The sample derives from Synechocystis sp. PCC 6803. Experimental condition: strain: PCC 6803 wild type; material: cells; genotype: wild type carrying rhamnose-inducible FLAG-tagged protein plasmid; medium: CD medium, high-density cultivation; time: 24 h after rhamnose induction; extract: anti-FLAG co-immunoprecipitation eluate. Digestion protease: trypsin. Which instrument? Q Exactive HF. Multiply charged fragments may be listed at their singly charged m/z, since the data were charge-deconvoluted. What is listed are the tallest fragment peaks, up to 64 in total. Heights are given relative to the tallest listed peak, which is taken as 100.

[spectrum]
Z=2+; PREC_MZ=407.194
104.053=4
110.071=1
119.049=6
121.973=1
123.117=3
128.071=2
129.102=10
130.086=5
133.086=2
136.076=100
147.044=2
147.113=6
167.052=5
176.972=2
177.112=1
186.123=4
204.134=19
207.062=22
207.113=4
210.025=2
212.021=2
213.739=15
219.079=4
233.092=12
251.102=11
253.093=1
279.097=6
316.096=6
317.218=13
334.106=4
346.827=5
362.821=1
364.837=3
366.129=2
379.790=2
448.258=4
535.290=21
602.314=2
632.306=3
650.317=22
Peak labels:
147.113 y1
204.134 y2
317.218 y3
448.258 y4
535.290 y5
650.317 y6
279.097 b2
366.129 b3
129.102 y1-H2O
130.086 y1-NH3
186.123 y2-H2O
632.306 y6-H2O
251.102 a2
219.079 SM internal
316.096 DSM-H2O internal
334.106 DSM internal
104.053 imm(M)
136.076 imm(Y)
Call: YDSMLGK [very high]
PTMs: none
Chemical formula: C35H56N8O12S
Monoisotopic mass: 812.3738 Da
Bond coverage: 6 of 6
Order not fixed by the main ion series: none